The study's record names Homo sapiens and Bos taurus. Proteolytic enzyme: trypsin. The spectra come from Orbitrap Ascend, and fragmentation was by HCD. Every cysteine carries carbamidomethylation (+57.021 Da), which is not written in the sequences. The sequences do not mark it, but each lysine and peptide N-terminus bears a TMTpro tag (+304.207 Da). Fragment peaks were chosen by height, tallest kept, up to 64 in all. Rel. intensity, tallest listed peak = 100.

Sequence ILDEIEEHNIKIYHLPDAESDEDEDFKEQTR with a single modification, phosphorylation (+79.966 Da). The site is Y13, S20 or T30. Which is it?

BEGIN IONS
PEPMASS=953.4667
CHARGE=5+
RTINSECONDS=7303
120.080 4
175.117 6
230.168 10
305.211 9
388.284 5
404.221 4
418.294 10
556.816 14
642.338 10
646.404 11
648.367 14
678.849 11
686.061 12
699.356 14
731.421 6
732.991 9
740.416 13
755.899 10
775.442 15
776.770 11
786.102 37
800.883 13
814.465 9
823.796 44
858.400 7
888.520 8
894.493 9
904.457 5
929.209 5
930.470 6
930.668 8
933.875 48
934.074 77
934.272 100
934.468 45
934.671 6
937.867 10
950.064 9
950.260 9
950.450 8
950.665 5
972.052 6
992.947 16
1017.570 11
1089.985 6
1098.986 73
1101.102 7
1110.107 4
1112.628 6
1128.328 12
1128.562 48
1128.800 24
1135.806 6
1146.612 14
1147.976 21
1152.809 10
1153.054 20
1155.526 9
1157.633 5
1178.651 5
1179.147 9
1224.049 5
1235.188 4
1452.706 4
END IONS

Assigned site S20: ILDEIEEHNIKIYHLPDAES[Phospho]DEDEDFKEQTR. Localization to S20 is in line with b14+++ at 786.102, b15+++ at 823.796 and y16++ at 1147.976; localization to Y13 is not. The signal assigned to y6++ at 556.816, y8++ at 678.849 and y10++ at 800.883 is compatible with S20 and not with T30.

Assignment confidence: 0.99
What each peak is: 934.272 -> parent-H3PO4^5 iso2, 934.074 -> parent-H3PO4^5 iso1, 1098.986 -> y16-H3PO4++, 933.875 -> parent-H3PO4^5, 934.468 -> parent-H3PO4^5 iso3, 823.796 -> b15+++, 786.102 -> b14+++, 1147.976 -> y16++, 992.947 -> y14-H3PO4++, 775.442 -> b4, 1146.612 -> b7, 556.816 -> y6++, 648.367 -> b11+++, 699.356 -> b9++, 800.883 -> y10++, 740.416 -> b13+++, 686.061 -> b12+++, 678.849 -> y8++, 646.404 -> b3, 1017.570 -> b6, 418.294 -> b1, 642.338 -> b8++, 755.899 -> b10++, 305.211 -> cleaved tag, 950.064 -> parent-NH3^5, 894.493 -> b17+++, 950.260 -> parent-NH3^5 iso1, 1155.526 -> y17-H3PO4++, 1179.147 -> b14++ iso1, 888.520 -> b5, 858.400 -> y11++, 175.117 -> y1, 1112.628 -> y6, 972.052 -> b11++, 1224.049 -> y18-H3PO4++, 1178.651 -> b14++, 404.221 -> y3, 120.080 -> imm. F, 1235.188 -> b15++